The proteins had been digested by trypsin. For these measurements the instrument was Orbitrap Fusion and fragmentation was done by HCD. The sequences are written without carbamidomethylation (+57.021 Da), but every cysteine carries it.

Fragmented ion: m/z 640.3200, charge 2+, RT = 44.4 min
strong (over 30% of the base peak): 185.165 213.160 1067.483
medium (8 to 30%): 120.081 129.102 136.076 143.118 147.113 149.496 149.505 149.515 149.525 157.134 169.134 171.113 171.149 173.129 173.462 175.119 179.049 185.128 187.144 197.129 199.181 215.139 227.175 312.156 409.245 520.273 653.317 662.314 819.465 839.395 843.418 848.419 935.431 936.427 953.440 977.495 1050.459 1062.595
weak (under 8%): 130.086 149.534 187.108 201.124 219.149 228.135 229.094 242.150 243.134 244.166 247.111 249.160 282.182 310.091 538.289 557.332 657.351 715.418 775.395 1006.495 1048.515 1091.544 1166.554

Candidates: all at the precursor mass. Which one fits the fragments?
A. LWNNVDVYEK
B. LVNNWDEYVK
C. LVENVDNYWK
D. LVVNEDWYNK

B, which is LVNNWDEYVK. Matches among the b and y ions: 4 for A, 9 for B, 4 for C and 4 for D.

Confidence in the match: very strong
Peak assignments: y1-H2O 129.102; y1-NH3 130.086; imm. Y 136.076; y1 147.113; a2 185.165; b2 213.160; NN internal 229.094; y3 409.245; y4-H2O 520.273; y4 538.289; y5 653.317; y6 839.395; y7-H2O 935.431; y7 953.440; y8-NH3 1050.459; y8 1067.483; y9 1166.554